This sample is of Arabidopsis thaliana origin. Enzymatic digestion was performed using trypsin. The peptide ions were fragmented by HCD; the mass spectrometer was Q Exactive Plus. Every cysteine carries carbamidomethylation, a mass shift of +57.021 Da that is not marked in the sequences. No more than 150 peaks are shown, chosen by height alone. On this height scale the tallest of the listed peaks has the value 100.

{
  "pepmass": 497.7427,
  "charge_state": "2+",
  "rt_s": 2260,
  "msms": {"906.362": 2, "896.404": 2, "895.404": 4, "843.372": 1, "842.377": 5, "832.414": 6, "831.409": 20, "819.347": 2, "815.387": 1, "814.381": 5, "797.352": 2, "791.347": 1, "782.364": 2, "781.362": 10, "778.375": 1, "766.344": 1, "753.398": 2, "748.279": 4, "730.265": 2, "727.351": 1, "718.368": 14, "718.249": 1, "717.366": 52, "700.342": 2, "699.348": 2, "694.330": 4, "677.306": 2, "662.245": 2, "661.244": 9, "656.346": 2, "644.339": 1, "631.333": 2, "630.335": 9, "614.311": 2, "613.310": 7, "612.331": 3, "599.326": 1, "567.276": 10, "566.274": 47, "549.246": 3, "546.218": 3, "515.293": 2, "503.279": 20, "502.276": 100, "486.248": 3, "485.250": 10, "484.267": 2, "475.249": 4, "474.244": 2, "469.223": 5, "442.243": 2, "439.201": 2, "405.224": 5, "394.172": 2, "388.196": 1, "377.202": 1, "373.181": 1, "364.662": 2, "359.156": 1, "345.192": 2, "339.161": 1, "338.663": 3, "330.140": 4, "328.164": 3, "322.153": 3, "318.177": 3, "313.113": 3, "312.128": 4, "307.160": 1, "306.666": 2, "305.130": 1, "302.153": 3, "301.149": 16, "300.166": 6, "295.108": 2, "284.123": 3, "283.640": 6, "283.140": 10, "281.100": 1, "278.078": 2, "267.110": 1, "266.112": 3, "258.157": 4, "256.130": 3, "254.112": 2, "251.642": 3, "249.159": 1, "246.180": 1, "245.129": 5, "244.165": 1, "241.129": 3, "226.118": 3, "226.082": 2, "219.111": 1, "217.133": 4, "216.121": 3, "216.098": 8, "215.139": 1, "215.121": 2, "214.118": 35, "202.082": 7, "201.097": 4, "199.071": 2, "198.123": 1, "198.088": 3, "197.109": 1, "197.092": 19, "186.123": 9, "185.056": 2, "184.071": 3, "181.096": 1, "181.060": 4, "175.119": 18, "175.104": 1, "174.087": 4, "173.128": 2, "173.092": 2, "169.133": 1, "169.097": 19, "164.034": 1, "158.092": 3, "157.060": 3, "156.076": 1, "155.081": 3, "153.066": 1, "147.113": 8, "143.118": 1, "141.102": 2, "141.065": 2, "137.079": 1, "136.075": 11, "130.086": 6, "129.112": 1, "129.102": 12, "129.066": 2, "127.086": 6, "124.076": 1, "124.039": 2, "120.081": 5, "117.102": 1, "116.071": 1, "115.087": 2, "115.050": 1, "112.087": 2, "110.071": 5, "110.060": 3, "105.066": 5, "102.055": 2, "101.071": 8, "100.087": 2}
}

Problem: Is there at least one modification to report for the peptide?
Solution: Yes. Mods: oxidation on M7.

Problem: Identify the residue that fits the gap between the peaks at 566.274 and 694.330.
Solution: Gap of 128.056 observed, consistent with residue mass 128.059 for glutamine (Q).

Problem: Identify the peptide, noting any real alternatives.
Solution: VNSQPFM(ox)R
Estimated confidence: 99%

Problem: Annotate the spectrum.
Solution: 101.071 [Imm-Q], 112.087 [Imm-R-17], 120.081 [Imm-F], 129.112 [Imm-R], 158.092 [y1-17], 175.119 [y1], 186.123 [a2], 197.092 [b2-17], 214.118 [b2], 215.121 [b2 M+1], 258.157 [y2-64], 283.140 [b3-18], 284.123 [b3-17], 301.149 [b3], 302.153 [b3 M+1], 305.130 [y2-17], 312.128 [internal-NSQ-18], 322.153 [y2], 330.140 [internal-NSQ], 405.224 [y3-64], 439.201 [y7-18(2+)], 469.223 [y3], 502.276 [y4-64], 503.279 [y4-64 M+1], 549.246 [y4-17], 566.274 [y4], 567.276 [y4 M+1], 630.335 [y5-64], 631.333 [y5-64 M+1], 677.306 [y5-17], 694.330 [y5], 717.366 [y6-64], 718.368 [y6-64 M+1], 781.362 [y6], 782.364 [y6 M+1], 831.409 [y7-64], 832.414 [y7-64 M+1], 895.404 [y7], 896.404 [y7 M+1]

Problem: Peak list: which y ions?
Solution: y1, y2, y3, y4, y5, y6 and y7.

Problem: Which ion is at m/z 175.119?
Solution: m/z 175.119: y1, the last residue (R), charge 1+.